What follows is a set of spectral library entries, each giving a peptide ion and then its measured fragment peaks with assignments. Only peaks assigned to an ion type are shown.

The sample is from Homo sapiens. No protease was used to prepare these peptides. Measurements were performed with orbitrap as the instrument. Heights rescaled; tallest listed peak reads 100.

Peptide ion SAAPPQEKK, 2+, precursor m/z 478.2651
70.065 8 imm. P
84.082 2 imm. K-NH3
129.102 4 y(1)-H2O
130.086 2 y(1)-NH3
141.103 6 internal AP-CO
147.113 3 y(1)
159.077 45 b(2)
169.097 4 internal AP
230.114 11 b(3)
275.209 3 y(2)
315.183 3 y(5)++
355.162 1 internal PQE
452.213 4 internal PPQE
483.255 2 internal PQEK
532.308 1 y(4)
580.310 8 internal PPQEK
611.355 1 y(5)-H2O
629.359 26 y(5)
708.401 10 y(6)-H2O
726.417 100 y(6)
797.453 23 y(7)
955.529 10 precursor
Conf.: very high, 99%

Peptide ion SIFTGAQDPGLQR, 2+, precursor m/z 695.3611
101.071 2 imm. Q
120.081 23 imm. F
159.077 1 internal TG
173.129 30 a(2)
175.119 5 y(1)
201.124 22 b(2)
221.129 8 internal FT-CO
230.114 1 internal TGA
244.093 2 internal QD
249.124 8 internal FT
288.134 4 internal FTG-H2O
303.175 5 y(2)
306.145 2 internal FTG
348.193 6 b(3)
358.173 2 internal TGAQ
372.153 1 internal GAQD
377.181 2 internal FTGA
449.239 2 b(4)
473.284 2 y(4)
553.308 4 y(5)-NH3
559.292 2 b(6)-H2O
570.339 100 y(5)
595.306 1 y(11)++
685.363 13 y(6)
796.398 2 y(7)-NH3
813.423 13 y(7)
884.460 10 y(8)
924.455 2 y(9)-NH3
941.482 41 y(9)
1042.530 29 y(10)
1171.590 9 y(11)-H2O
1189.603 17 y(11)
Conf.: very high, 99%

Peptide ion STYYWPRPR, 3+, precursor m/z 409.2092
112.087 2 imm. R-NH3
136.076 22 imm. Y
159.092 10 imm. W
161.092 13 a(2)
171.077 2 b(2)-H2O
175.120 4 y(1)
189.087 7 b(2)
237.124 4 internal TY-CO
247.109 2 internal TY-H2O
265.118 2 internal TY
272.172 3 y(2)
299.139 8 internal YY-CO
322.156 2 internal YW-CO
327.135 3 internal YY
350.150 2 internal YW
507.315 2 y(4)-H2O
508.301 13 y(4)-NH3
525.327 25 y(4)
694.380 10 y(5)-NH3
711.406 22 y(5)
857.445 2 y(6)-NH3
874.470 48 y(6)
1037.533 100 y(7)
1120.571 3 y(8)-H2O
1138.580 19 y(8)
Conf.: very high, 99%

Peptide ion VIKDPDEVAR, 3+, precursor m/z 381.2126
84.045 9 imm. E-H2O
84.081 22 imm. K-NH3
86.097 48 imm. L/I
88.040 1 imm. D
101.108 2 imm. K
102.056 6 imm. E
112.087 3 imm. R-NH3
175.120 20 y(1)
185.093 4 internal DP-CO
185.165 27 a(2)
213.087 4 internal DP
213.160 4 b(2)
229.127 4 y(2)-NH3
242.186 6 internal IK
244.129 11 internal KD
246.156 18 y(2)
327.214 3 y(3)-H2O
328.112 1 internal DPD
334.676 1 y(6)-H2O++
342.129 3 internal PDE
343.678 11 y(6)++
345.223 16 y(3)
357.214 9 internal IKD
456.208 4 internal KDPD
456.727 3 y(8)-NH3++
474.268 24 y(4)
512.780 1 y(9)-H2O++
521.780 5 y(9)++
589.293 8 y(5)
668.338 8 y(6)-H2O
686.348 100 y(6)
783.357 2 y(7)-H2O
801.374 46 y(7)
929.459 43 y(8)
Conf.: very high, 99%

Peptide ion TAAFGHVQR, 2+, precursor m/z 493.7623
74.061 8 a(1)
84.045 2 imm. Q-NH3
101.072 6 imm. Q
110.072 3 imm. H
112.087 1 imm. R-NH3
115.087 1 internal AA-CO
120.081 10 imm. F
143.082 1 internal AA
145.098 48 a(2)
155.082 1 b(2)-H2O
173.093 58 b(2)
175.119 11 y(1)
191.118 9 internal AF-CO
219.113 3 internal AF
226.119 3 b(3)-H2O
244.130 29 b(3)
286.151 1 y(2)-NH3
303.179 6 y(2)
342.157 2 internal FGH
402.247 14 y(3)
484.758 3 precursor-H2O++
539.306 28 y(4)
579.299 3 y(5)-NH3
596.329 84 y(5)
743.399 75 y(6)
797.405 4 y(7)-NH3
814.438 100 y(7)
986.523 30 precursor
Conf.: very high, 99%

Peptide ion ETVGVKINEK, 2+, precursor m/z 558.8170
84.045 3 imm. E-H2O
84.082 18 imm. K-NH3
86.097 7 imm. L/I
102.055 10 a(1)
129.102 41 y(1)-H2O
130.087 11 y(1)-NH3
147.113 20 y(1)
173.129 8 internal TV-CO
183.113 4 internal TV-H2O
201.123 7 internal TV
203.103 17 a(2)
213.087 35 b(2)-H2O
228.170 2 internal VK
231.098 20 b(2)
258.145 8 y(2)-H2O
276.156 5 y(2)
312.155 16 b(3)-H2O
356.228 2 internal KIN
365.725 2 y(6)++
369.177 20 b(4)-H2O
373.172 4 y(3)-NH3
387.188 5 b(4)
390.199 16 y(3)
398.276 5 internal GVKI
458.259 3 a(5)
468.248 10 b(5)-H2O
485.273 6 y(4)-H2O
486.261 3 b(5)
503.283 23 y(4)
613.367 4 y(5)-H2O
614.358 5 b(6)
631.380 43 y(5)
709.428 5 b(7)-H2O
712.433 2 y(6)-H2O
727.432 2 b(7)
730.448 12 y(6)
769.464 4 y(7)-H2O
770.452 6 y(7)-NH3
787.467 100 y(7)
841.475 2 b(8)
869.503 2 y(8)-NH3
886.539 85 y(8)
952.512 3 b(9)-H2O
953.496 2 b(9)-NH3
970.525 5 b(9)
987.591 23 y(9)
Conf.: very high, 99%